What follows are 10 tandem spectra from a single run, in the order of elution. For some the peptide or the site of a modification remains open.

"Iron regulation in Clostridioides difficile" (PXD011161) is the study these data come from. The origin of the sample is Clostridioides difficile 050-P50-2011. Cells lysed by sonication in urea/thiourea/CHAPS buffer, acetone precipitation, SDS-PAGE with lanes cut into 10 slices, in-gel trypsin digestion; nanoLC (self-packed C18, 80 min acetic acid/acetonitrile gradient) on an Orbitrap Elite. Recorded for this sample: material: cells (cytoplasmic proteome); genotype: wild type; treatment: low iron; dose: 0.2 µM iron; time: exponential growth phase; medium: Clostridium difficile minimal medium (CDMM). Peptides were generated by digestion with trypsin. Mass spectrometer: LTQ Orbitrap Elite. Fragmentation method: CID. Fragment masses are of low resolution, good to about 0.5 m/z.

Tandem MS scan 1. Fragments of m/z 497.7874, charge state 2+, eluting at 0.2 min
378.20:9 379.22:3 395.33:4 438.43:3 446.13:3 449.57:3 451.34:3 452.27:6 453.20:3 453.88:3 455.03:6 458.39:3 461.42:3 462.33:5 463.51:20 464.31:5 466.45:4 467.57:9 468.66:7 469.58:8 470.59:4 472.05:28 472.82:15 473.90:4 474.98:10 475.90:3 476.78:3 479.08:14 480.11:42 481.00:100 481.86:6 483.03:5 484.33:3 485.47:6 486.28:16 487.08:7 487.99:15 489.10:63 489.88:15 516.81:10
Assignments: -
Peptide candidates: not identified

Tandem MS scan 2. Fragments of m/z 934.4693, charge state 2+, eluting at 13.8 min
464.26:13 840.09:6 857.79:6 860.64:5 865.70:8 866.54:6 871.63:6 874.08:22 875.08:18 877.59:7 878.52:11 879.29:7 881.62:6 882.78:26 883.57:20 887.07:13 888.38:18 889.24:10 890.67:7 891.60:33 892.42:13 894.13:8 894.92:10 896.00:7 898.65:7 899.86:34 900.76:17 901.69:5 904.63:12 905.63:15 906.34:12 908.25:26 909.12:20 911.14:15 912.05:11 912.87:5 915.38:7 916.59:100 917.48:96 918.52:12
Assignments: -
Peptide candidates: unassigned

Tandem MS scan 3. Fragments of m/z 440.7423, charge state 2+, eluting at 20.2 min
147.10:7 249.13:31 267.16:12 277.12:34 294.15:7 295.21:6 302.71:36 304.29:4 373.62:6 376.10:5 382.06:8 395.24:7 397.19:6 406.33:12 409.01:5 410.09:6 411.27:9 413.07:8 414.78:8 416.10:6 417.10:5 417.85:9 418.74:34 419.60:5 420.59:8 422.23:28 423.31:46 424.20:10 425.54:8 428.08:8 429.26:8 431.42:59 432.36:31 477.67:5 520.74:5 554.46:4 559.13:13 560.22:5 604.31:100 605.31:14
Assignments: y1 +K 147.10, y5 604.31, y5^2+ 302.71, b2 +EF 277.12, b3 +V 376.10, a2 249.13, prec-18^2+ 431.42
Peptide candidates:
* EFVTKEK (35%)

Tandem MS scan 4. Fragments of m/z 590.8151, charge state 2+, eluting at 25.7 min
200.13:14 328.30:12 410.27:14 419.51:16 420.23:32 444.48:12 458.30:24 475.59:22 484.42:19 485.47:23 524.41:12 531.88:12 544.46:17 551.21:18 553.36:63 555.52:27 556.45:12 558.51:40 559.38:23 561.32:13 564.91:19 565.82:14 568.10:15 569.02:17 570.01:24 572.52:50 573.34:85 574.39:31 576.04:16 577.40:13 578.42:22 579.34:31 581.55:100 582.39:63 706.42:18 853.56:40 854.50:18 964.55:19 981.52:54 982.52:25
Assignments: y5 577.40, y6 +E 706.42, y7 +F 853.56, y8 +Q 981.52, y9^2+ +K 555.52, b2 +AK 200.13, b3 +Q 328.30, y8-17 964.55, b4-17 458.30, prec-18^2+ 581.55, y7 M+1 854.50, y8 M+1 982.52
Peptide candidates:
* AKQFEETSLK (85%)
Source protein: ATP-dependent helicase/nuclease subunit A (addA, Q18AN9); Position in protein: 788-797

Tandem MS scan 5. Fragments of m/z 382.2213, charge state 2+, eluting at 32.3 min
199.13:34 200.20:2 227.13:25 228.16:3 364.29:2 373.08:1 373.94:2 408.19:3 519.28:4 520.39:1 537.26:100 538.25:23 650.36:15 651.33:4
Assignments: y5 537.26, y6 +I 650.36, b2 +LI 227.13, y5-18 519.28, a2 199.13, y5-18 M+1 520.39, y5 M+1 538.25, y6 M+1 651.33
Peptide candidates:
* LIGEFGK (70%)

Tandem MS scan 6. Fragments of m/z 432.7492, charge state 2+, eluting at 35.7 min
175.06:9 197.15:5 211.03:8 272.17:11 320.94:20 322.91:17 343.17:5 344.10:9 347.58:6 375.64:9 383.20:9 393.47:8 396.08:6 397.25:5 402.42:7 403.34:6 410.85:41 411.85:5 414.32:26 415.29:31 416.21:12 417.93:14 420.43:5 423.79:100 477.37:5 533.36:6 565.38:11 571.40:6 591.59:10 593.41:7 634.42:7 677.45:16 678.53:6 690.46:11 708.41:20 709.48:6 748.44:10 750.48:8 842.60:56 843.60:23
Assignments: -
Peptide candidates: unassigned

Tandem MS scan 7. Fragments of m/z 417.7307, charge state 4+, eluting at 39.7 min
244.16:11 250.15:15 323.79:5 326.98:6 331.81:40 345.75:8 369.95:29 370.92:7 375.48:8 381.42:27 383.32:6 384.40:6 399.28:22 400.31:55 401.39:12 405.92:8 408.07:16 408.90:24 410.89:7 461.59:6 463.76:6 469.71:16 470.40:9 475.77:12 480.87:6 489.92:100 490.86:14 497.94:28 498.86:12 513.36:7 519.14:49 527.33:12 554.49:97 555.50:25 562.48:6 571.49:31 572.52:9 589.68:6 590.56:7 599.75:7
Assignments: y2 +PK 244.16, y7^2+ 410.89, y9^2+ +GT 489.92, y10^2+ +Y 571.49, y10^3+ 381.42, y11^2+ +G 599.75, y11^3+ 400.31, y14^3+ +KDL 519.14, b4 470.40, b5 +G 527.33, b13^3+ 475.77
Peptide candidates:
* LKDLGYGTGVYKEPK (80%)

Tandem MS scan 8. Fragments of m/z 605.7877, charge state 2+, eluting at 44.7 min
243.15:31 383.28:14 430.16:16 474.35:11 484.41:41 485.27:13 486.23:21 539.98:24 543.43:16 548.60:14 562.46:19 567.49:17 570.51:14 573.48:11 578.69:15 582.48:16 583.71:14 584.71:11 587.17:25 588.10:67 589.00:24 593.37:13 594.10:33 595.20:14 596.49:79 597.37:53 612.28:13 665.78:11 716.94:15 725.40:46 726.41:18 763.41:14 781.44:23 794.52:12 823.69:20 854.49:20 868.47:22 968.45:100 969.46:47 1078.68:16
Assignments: -
Peptide candidates: not identified

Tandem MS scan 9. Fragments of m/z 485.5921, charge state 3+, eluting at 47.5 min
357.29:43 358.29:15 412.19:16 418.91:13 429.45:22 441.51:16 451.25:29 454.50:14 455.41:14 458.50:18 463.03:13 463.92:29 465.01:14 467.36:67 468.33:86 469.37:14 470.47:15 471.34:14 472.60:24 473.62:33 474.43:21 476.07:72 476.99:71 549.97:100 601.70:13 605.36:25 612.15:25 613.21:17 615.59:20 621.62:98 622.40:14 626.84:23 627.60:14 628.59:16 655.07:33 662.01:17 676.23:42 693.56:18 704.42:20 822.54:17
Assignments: y3 +PIK 357.29, y10^2+ 621.62, b9^2+ 549.97, b11^2+ +PI 655.07, y3 M+1 358.29
Peptide candidates:
* NVEHDFLKDPIK (25%)

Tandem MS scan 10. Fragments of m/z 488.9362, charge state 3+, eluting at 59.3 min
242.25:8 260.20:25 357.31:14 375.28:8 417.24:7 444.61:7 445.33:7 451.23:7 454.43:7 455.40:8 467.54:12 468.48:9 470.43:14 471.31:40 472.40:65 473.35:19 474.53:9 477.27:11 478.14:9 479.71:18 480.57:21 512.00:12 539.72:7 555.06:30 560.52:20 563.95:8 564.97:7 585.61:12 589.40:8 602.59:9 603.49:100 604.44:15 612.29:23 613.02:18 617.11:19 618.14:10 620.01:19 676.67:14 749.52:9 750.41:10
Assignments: y2 +LK 260.20, y3 +D 375.28, y5 +VD 589.40, y9^2+ 555.06, y10^2+ +D 612.29, y11^2+ +K 676.67, b2 +LK 242.25, b4 +DL 470.43, b10^2+ 603.49, y4-18 472.40, b3 or b6^2+ 357.31, y4-18 M+1 473.35
Peptide candidates:
* LKDLKDYVDDLK (90%)
Source protein: Precursor of the S-layer proteins (slpA, Q183M8); Position in protein: 366-377